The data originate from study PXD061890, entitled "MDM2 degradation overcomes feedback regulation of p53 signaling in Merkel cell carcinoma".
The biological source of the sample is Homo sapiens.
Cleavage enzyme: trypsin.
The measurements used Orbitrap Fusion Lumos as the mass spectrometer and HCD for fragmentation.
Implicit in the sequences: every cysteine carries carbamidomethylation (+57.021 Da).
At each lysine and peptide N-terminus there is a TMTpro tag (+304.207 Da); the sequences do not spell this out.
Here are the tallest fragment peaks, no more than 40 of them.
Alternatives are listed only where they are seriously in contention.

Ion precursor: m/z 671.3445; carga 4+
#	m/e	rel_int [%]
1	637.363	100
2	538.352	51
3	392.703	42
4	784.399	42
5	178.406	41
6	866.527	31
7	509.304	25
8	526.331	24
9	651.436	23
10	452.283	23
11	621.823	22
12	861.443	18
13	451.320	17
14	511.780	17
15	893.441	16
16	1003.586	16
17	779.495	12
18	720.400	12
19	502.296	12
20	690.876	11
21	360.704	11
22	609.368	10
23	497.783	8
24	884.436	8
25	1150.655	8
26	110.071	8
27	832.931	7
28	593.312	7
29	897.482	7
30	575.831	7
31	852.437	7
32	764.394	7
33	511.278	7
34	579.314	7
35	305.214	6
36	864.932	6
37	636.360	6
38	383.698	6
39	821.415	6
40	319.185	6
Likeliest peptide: FGQM(+15.99)LGSNM(+15.99)TEFHSQISK 99%
Modifications: oxidation on M4 and oxidation on M9; Error: +1.9 ppm; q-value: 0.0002; Source protein: Cytoplasmic dynein 1 heavy chain 1 (DYNC1H1, Q14204); Protein's organism: Homo sapiens; Neutral mass: 2681.349 Da; Stretches of unproven order: T10-E11
Matched peaks: imm H (110.071), cleaved tag (305.214), y1 (451.320), b1 (452.283), y6²⁺ (502.296), b2 (509.304), y2 (538.352), y7²⁺ (575.831), a3 (609.368), b3 (637.363), y3 (651.436), y9²⁺ (690.876), b4-CH4SO (720.400), y10²⁺ (764.394), y4 (779.495), b4 (784.399), y11²⁺ (821.415), y12-CH4SO²⁺ (832.931), y13-CH4SO²⁺ (861.443), y12²⁺ (864.932), y5 (866.527), y13-H2O²⁺ (884.436), y13²⁺ (893.441), b5 (897.482), y6 (1003.586), y7 (1150.655)